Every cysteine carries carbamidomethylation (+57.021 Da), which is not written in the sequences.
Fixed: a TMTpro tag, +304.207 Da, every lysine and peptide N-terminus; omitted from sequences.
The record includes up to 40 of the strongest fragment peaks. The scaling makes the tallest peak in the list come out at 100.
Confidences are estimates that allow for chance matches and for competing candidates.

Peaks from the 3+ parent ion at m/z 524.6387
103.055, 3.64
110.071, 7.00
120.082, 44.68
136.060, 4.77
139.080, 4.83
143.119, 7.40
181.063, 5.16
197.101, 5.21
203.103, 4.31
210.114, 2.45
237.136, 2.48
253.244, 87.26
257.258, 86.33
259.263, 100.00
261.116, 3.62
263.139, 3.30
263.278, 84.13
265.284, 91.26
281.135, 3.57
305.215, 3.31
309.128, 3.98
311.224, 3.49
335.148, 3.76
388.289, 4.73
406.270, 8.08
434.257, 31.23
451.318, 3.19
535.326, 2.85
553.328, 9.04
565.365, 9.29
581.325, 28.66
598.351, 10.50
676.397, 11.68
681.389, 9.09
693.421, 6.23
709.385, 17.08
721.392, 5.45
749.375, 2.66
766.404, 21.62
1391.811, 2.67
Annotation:
- 120.082: immonium F
- 305.215: intact tag
- 434.257: b(1)
- 451.318: y(1)
- 553.328: a(2)
- 565.365: y(2)
- 581.325: b(2)
- 676.397: y(3)-NH3
- 681.389: a(3)
- 693.421: y(3)
- 709.385: b(3)
- 749.375: b(4)-NH3
- 766.404: b(4)
Putative peptide: EFQGLQNK (0.99)
Error: -1.4 ppm
Share of listed intensity explained: 26%
Bonds covered: 7 of 7

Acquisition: The sample was taken from Cricetulus griseus. Recorded for this sample: run type: fraction series; strain: CHO-K1 GS; material: cells; extract: tryptic peptides, high pH reversed-phase fraction; fraction: fraction 3. The proteins had been digested by trypsin. The instrument was timsTOF Pro.